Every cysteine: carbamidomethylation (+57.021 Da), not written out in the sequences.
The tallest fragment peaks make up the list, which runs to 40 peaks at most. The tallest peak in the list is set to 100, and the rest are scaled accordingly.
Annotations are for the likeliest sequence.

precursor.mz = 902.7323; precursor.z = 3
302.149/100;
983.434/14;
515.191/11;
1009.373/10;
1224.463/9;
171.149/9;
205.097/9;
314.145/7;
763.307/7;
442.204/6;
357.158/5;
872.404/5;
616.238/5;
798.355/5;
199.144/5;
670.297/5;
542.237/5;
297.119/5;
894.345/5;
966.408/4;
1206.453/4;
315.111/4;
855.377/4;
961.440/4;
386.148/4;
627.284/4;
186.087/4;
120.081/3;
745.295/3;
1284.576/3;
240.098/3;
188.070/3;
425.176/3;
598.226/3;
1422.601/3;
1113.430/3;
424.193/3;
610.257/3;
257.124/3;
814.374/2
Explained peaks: 120.081: Imm-F; 171.149: a2; 186.087: internal-QG; 199.144: b2; 205.097: y1; 257.124: internal-QQ; 302.149: y2; 314.145: internal-QGQ; 315.111: internal-PGC; 357.158: internal-QPM; 386.148: internal-PGCA; 442.204: internal-QGQQ; 515.191: internal-PGCAE; 542.237: internal-PMQGQ; 616.238: internal-PGCAET; 670.297: internal-PMQGQQ; 814.374: b8; 961.440: b9; 1284.576: y11; 1422.601: b13
Assignment: VVPGCAETFMDSQPMQGQQQGQPW
Confidence: very likely, 90%
Competing matches: none
Chemical formula: C115H172N32O38S3
Theoretical neutral mass: 2705.1672 Da
Mass error: +2.9 ppm
Explained intensity: 66%
Measured neutral mass: 2705.175 Da
Termini: one end was not made by the enzyme
Order not fixed by the main ion series: P3-T8, M10-Q13, P14-Q22

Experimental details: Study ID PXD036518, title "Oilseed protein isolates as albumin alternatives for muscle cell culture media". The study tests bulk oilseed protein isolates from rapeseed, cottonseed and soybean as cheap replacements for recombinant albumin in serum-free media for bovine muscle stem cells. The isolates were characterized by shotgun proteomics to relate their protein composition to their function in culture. Sample details: organism: Brassica napus; material: rapeseed protein isolate; extract: alkaline extraction, acid precipitation, soluble at pH 7.2, ultrafiltration 3 kDa. Protein cleavage by trypsin. Instrument used: Orbitrap Exploris 480. Fragmentation used: HCD.